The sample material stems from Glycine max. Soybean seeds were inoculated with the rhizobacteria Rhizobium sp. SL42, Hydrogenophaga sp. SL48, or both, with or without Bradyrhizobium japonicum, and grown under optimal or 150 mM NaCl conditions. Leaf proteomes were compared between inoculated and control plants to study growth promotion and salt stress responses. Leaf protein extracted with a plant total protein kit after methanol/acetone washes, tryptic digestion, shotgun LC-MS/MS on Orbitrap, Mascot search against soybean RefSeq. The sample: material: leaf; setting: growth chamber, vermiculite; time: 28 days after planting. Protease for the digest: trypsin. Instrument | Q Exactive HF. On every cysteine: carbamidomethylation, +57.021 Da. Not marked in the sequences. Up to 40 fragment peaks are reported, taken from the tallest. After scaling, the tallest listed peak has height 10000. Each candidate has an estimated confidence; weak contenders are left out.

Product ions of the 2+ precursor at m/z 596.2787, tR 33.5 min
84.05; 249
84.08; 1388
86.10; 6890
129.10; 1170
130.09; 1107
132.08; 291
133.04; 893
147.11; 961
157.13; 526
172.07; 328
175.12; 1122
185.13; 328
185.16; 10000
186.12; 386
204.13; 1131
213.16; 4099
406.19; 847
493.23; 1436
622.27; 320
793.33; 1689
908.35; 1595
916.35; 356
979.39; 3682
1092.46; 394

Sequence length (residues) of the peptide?
It has 12 residues.

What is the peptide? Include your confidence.
VLADGNESSDGK (high)

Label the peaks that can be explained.
185.16 [a2] | 86.10 [L/I immonium] | 213.16 [b2] | 979.39 [y10] | 793.33 [y8] | 908.35 [y9] | 493.23 [y5] | 84.08 [K-NH3 immonium] | 129.10 [y1-H2O] | 204.13 [y2] | 130.09 [y1-NH3] | 147.11 [y1] | 406.19 [y4] | 157.13 [int. LA-CO] | 1092.46 [y11] | 186.12 [y2-H2O] | 185.13 [int. LA] | 172.07 [int. GN] | 622.27 [y6] | 84.05 [E-H2O immonium]

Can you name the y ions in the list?
y1, y2, y4, y5, y6, y8, y9, y10 and y11.

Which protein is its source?
Inosine/uridine-preferring nucleoside hydrolase domain-containing protein (GLYMA_17G021400, I1MRC4), residues 811 to 822 (shared; other genes: 1).

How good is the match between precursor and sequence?
The calculated m/z is 596.2780, so the error is +1.1 ppm.